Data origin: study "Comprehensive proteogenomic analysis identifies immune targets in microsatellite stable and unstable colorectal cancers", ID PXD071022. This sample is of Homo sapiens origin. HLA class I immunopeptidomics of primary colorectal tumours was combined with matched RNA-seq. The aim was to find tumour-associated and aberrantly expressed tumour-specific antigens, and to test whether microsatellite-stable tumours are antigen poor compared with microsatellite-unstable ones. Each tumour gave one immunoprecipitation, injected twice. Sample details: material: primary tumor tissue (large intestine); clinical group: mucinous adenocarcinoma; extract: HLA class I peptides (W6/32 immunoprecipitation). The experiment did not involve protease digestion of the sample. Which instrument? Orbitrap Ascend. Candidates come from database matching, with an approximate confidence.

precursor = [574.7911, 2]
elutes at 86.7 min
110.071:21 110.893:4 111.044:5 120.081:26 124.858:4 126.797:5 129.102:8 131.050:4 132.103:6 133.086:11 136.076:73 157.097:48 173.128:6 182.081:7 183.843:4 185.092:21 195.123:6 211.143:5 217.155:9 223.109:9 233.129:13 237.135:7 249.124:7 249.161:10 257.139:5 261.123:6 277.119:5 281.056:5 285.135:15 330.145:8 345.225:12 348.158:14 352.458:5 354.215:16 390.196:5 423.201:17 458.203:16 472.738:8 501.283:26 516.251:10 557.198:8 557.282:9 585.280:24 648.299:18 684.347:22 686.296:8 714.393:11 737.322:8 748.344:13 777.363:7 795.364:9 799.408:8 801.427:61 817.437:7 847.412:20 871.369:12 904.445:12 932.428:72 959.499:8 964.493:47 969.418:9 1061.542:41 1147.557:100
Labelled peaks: 217.155 y2 +VV; 354.215 y3 +H; 501.283 y4 +F; 714.393 y6 +NV; 801.427 y7 +S; 964.493 y8 +Y; 1061.542 y9 +P; 185.092 b2 +SP; 348.158 b3 +Y; 648.299 b6 +SNV; 795.364 b7 +F; 932.428 b8 +H; 516.251 b9++ +V; 330.145 b3-H2O; 777.363 b7-H2O; 458.203 b8-NH3++; 157.097 a2; 233.129 int. PY-CO; 237.135 int. HV; 257.139 int. FH-CO; 261.123 int. PY; 285.135 int. FH; 110.071 H immonium; 120.081 F immonium; 136.076 Y immonium
Interpretation: SPYSNVFHVV
Est. probability: 99%
Not ruled out: -
Molecular formula: C54H77N13O15 | Calculated mass: 1147.5662 Da | Share of listed intensity explained: 58% | Cleavages seen: 8 of 9 | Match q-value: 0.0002 | Source protein: Protein furry homolog-like (FRYL, O94915) | Location: 678-687 | Taxon: Homo sapiens